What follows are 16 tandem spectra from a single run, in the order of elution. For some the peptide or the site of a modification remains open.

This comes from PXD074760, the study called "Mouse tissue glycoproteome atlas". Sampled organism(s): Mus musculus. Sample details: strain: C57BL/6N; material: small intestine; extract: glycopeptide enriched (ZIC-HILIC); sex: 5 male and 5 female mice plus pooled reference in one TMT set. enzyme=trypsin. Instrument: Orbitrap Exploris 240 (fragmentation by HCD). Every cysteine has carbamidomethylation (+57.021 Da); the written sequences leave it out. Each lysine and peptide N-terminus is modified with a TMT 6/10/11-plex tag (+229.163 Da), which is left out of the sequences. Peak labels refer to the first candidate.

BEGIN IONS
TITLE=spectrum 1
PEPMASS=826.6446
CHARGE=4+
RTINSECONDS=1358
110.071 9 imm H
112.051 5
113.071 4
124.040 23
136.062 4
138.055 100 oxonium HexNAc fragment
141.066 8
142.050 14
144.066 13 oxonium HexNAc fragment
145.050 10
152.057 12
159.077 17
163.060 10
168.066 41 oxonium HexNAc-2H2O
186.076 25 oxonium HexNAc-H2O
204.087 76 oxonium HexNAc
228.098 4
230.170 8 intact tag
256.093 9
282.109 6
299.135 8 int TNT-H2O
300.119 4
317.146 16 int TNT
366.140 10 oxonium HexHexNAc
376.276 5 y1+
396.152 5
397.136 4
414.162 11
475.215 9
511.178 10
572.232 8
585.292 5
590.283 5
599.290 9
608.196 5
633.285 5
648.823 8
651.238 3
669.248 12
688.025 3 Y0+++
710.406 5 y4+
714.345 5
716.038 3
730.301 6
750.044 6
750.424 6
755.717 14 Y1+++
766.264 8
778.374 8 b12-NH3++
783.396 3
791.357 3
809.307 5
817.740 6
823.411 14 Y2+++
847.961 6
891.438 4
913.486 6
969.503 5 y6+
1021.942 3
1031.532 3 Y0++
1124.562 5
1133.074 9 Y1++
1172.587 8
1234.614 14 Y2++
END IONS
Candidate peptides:
1) SHTNTSHVMQYGNK plus an N-glycan near 1242 Da; its composition is open	strong

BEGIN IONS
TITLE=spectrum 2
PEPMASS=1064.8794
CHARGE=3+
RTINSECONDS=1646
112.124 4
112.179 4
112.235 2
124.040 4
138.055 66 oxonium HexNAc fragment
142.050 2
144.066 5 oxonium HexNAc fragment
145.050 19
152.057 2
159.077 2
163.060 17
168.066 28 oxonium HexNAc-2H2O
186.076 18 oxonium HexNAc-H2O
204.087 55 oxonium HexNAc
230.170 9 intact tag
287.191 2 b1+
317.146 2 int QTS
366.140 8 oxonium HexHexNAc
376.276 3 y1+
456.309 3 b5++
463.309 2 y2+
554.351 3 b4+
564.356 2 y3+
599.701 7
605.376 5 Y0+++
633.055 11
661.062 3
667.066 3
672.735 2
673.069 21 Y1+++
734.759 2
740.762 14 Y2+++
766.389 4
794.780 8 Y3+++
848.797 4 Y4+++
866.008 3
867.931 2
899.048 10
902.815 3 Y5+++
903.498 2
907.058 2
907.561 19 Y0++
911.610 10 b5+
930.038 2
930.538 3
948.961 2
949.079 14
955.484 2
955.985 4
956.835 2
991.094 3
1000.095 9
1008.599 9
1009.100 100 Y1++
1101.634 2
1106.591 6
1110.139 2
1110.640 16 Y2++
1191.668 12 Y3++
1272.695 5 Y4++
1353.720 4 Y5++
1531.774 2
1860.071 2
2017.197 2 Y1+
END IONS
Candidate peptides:
1) GPGIKPNQTSK with an N-glycan of about 1379 Da, composition not settled	strong

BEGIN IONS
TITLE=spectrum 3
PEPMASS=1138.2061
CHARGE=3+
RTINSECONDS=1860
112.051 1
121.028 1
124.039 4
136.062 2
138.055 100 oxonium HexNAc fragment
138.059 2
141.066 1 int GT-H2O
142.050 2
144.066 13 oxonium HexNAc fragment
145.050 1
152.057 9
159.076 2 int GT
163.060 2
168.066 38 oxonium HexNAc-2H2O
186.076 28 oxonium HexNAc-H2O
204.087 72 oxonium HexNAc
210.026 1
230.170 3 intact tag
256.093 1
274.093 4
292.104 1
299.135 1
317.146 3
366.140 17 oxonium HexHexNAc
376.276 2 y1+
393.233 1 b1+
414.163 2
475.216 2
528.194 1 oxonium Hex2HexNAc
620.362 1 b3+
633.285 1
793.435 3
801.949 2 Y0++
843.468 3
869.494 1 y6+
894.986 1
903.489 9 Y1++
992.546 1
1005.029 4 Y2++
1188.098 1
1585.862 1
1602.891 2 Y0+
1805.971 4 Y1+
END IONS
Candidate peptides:
1) YVQNGTYTAK, glycosylated (about 1810 Da of glycan, composition uncertain)	strong

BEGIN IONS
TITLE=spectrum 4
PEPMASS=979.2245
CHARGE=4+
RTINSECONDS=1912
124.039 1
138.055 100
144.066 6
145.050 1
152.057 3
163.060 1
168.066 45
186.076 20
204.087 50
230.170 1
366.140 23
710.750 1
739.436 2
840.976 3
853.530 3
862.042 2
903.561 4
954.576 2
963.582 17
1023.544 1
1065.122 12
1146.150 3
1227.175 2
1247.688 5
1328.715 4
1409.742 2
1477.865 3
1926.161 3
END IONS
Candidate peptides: unknown

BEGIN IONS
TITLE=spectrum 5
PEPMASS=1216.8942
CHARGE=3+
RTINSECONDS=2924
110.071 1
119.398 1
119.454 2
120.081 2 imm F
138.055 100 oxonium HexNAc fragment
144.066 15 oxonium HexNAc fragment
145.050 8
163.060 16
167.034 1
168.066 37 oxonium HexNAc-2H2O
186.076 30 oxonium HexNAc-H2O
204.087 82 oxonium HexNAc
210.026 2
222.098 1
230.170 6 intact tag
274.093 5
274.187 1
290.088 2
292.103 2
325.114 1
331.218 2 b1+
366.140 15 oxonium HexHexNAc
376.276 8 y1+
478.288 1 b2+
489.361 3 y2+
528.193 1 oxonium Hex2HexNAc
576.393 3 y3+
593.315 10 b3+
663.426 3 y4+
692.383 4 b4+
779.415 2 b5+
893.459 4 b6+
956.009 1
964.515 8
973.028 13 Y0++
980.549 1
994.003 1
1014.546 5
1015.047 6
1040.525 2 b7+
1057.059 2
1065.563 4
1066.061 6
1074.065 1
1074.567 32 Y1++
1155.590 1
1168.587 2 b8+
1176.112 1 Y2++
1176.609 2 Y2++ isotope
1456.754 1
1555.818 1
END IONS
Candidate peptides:
1) TFDVSNFQNSSIK carrying about 1703 Da of N-glycan of unsettled composition, taking the precursor as the M+1 isotope peak	strong

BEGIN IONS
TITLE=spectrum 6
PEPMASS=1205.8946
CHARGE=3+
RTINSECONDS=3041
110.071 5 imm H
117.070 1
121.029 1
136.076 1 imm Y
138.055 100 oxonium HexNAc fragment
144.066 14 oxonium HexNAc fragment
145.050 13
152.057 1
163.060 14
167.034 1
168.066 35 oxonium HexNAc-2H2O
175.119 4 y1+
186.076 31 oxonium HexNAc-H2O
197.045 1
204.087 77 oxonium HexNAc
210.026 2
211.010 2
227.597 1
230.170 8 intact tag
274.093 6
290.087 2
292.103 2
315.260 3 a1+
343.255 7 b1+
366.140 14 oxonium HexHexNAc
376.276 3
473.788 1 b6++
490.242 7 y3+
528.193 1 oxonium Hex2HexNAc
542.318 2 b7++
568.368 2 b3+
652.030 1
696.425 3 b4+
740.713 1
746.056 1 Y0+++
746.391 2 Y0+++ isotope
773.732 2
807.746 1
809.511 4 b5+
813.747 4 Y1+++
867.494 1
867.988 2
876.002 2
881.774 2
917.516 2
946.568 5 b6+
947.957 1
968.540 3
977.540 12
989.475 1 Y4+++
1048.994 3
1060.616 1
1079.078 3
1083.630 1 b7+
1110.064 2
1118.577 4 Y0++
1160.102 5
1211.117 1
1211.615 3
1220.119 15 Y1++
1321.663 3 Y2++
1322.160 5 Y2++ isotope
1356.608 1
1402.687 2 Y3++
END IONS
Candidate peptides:
1) LPQQIHHYLNASDWER carrying about 1379 Da of N-glycan of unsettled composition, taking the precursor as the M+1 isotope peak	strong

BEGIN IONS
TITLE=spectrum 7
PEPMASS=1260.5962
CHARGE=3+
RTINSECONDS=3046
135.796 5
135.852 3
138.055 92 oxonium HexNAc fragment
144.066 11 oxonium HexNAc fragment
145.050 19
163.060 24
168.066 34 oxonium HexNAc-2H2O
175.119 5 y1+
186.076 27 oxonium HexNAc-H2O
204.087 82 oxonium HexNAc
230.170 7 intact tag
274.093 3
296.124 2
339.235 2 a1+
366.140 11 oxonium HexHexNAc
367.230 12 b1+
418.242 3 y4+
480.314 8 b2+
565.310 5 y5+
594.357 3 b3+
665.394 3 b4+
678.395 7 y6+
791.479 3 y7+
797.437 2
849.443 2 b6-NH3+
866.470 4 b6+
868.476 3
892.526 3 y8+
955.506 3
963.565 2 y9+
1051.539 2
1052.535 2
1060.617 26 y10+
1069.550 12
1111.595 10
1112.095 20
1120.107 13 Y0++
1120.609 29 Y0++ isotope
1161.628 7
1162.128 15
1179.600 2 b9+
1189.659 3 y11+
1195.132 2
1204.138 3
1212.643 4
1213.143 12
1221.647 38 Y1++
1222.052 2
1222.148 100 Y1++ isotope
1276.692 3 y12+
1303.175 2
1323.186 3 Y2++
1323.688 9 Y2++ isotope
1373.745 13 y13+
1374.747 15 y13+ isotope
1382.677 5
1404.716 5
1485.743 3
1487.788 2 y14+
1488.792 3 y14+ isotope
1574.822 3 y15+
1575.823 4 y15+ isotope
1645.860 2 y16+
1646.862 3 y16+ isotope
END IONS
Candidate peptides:
1) HLNASNPSEPATIIFTAAR carrying about 1541 Da of N-glycan of unsettled composition	strong

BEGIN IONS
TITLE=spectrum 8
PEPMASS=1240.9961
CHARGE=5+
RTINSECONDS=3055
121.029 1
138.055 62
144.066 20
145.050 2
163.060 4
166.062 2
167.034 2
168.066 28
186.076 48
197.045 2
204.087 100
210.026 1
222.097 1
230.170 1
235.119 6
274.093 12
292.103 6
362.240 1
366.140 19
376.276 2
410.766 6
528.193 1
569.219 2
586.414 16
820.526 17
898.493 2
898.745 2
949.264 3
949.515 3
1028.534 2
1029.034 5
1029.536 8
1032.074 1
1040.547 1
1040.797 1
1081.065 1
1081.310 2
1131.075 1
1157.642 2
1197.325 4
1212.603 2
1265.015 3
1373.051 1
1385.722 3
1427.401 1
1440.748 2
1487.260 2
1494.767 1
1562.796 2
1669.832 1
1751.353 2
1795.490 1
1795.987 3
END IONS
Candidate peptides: no confident match

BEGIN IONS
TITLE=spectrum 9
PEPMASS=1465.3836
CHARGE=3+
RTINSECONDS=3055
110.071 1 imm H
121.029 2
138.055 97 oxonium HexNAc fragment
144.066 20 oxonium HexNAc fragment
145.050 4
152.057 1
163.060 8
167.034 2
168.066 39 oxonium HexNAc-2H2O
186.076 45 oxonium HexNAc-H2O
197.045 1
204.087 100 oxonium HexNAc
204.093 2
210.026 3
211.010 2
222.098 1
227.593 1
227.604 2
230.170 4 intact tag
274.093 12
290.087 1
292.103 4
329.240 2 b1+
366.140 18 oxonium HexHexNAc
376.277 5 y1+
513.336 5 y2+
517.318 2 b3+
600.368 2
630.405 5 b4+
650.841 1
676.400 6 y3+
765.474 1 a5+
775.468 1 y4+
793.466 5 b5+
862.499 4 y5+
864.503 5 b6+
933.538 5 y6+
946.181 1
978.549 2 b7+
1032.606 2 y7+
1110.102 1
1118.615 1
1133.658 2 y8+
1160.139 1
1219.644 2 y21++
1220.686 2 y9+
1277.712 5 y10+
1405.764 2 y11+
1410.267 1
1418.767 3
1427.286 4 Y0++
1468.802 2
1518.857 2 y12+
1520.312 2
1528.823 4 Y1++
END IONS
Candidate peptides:
1) VSTLYANNGSVLQGSTVASVYHK carrying about 1541 Da of N-glycan of unsettled composition	strong

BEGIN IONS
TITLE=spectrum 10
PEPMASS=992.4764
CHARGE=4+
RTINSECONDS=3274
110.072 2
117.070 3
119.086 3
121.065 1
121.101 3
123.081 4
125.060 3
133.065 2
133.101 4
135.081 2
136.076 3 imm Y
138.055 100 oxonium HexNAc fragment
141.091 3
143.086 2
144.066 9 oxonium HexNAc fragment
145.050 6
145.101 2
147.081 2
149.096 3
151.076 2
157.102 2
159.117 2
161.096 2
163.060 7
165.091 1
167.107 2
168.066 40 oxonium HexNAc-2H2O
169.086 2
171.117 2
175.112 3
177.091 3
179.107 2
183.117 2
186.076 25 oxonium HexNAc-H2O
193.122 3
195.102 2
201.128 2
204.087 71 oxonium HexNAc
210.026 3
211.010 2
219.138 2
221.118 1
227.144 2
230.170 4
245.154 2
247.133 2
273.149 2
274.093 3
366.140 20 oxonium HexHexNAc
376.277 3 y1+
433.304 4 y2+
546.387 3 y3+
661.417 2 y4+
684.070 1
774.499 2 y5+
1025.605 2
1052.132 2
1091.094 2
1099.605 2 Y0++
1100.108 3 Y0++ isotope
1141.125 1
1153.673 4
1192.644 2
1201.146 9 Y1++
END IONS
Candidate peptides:
1) VISNNCTSYGVLDIGK plus an N-glycan near 1769 Da; its composition is open	strong

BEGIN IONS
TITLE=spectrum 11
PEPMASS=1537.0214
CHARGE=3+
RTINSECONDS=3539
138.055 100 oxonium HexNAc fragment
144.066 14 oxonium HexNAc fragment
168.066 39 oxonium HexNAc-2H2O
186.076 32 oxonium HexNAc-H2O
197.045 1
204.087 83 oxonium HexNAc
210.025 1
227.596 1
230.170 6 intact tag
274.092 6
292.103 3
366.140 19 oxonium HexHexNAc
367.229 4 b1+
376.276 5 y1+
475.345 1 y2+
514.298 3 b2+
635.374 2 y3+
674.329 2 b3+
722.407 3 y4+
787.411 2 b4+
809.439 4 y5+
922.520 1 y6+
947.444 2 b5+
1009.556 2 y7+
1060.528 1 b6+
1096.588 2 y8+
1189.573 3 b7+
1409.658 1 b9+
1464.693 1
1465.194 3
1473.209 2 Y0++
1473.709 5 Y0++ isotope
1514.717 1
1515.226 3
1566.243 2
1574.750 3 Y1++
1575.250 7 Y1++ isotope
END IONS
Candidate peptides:
1) HFCLCLEGYYYNSSLSSCVK plus an N-glycan near 1664 Da; its composition is open	strong

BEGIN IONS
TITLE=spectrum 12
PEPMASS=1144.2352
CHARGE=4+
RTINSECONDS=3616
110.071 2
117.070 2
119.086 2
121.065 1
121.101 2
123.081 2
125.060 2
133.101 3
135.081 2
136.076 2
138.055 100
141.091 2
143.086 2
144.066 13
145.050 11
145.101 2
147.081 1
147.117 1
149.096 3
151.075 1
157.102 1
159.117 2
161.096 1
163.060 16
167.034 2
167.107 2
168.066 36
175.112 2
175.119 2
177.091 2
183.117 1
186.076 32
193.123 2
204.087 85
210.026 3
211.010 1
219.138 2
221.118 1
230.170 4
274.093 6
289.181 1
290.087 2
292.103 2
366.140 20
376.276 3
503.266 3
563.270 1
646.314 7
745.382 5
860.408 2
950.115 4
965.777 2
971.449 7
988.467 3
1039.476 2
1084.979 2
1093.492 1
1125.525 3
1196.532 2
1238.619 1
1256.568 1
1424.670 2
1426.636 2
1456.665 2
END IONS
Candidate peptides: none found

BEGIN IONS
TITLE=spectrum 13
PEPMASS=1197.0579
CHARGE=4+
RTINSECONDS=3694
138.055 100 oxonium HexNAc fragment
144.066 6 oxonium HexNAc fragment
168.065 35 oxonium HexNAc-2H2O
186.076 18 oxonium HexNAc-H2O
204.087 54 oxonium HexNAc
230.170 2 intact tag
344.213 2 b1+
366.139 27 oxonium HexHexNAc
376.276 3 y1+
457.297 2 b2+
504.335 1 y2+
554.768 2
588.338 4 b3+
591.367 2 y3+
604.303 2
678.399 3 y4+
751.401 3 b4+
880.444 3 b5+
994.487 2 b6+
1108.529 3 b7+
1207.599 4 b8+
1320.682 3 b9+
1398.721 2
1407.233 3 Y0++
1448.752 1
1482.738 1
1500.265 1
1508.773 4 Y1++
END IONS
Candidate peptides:
1) NIMYENNVITIDLMQNSSQK carrying about 1972 Da of N-glycan of unsettled composition	strong

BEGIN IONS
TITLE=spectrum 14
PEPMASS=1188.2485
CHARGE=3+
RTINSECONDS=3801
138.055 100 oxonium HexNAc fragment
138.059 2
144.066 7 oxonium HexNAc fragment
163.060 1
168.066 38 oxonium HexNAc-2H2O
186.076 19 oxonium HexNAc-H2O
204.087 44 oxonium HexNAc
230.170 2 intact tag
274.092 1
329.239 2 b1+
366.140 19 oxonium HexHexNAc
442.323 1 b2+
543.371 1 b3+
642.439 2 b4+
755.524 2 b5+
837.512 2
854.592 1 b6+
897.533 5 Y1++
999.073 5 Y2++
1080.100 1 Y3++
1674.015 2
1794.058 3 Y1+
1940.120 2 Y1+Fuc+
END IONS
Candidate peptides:
1) VITVLVANYTLR, glycosylated (about 1972 Da of glycan, composition uncertain)	strong

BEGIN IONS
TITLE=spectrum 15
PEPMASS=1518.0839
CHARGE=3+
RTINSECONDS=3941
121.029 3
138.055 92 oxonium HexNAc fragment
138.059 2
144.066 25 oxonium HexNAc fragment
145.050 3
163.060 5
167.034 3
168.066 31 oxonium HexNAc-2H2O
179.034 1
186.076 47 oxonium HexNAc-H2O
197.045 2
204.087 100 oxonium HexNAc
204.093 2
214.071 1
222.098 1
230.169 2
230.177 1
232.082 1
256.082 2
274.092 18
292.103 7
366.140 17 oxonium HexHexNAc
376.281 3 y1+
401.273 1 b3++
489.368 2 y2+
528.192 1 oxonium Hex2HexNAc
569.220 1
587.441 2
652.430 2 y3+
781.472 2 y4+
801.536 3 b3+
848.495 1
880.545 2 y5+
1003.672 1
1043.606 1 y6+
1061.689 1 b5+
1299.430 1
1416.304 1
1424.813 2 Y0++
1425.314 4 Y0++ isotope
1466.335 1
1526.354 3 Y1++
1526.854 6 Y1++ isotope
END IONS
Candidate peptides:
1) KVDLFLNGTTEEYVEYLK carrying about 1703 Da of N-glycan of unsettled composition, taking the precursor as the M+1 isotope peak	strong

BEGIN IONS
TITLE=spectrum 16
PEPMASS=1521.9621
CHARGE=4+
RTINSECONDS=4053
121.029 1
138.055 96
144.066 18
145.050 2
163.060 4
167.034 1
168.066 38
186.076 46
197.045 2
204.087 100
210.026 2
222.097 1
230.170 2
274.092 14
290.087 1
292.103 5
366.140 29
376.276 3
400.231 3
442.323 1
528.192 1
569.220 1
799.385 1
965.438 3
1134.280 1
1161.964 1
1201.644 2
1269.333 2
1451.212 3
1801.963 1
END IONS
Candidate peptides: no reliable match